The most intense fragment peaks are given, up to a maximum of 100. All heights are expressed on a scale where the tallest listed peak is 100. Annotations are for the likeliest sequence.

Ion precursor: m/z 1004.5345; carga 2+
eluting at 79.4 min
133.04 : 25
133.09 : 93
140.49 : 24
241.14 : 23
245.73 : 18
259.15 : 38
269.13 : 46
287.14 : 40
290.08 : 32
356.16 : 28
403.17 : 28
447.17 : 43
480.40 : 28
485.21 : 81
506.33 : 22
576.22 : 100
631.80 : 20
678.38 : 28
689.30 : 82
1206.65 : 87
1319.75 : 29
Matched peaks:
mz,ion
506.33,y4
678.38,y6 +GD
1206.65,y11
1319.75,y12 +L
287.14,b2 +[Acetyl]-IM
447.17,b3 +C[Carbamidomethyl]
576.22,b4 +E
689.30,b5 +I
269.13,b2-H2O
259.15,a2
290.08,int C[Carbamidomethyl]E
403.17,int C[Carbamidomethyl]EI
133.04,imm C(cam)
Matches: {"[Acetyl]-IMC[Carbamidomethyl]EILSSLQIGDFLVK": 0.40}

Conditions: The sample derives from Homo sapiens. Recorded for this sample: run type: fraction series; material: kidney cortex biopsy, pooled; fraction: gel slice 13. The protease used was trypsin. Spectra were acquired on Q Exactive HF.